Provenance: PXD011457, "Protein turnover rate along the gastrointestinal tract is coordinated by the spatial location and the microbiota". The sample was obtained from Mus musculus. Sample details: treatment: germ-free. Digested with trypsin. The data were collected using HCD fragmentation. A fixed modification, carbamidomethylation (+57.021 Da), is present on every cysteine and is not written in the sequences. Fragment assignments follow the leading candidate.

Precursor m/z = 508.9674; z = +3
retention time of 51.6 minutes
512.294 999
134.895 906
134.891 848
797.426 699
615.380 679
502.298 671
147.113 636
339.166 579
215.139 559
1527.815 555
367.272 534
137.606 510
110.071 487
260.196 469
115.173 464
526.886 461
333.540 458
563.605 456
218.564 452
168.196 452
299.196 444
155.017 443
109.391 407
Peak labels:
147.113: y1
260.196: y2
502.298: y4
615.380: y5
512.294: b4
797.426: b7
Proposed peptides: {"LRQNLDGLLNQLK": 0.99}
Elemental formula: C66H117N21O20
Share of listed intensity explained: 32%
From protein: Cytoplasmic dynein 1 heavy chain 1 (Dync1h1, Q9JHU4)
Observed mass: 1523.880 Da
Stretches of unproven order: L1-N4, L5-G7, N10-Q11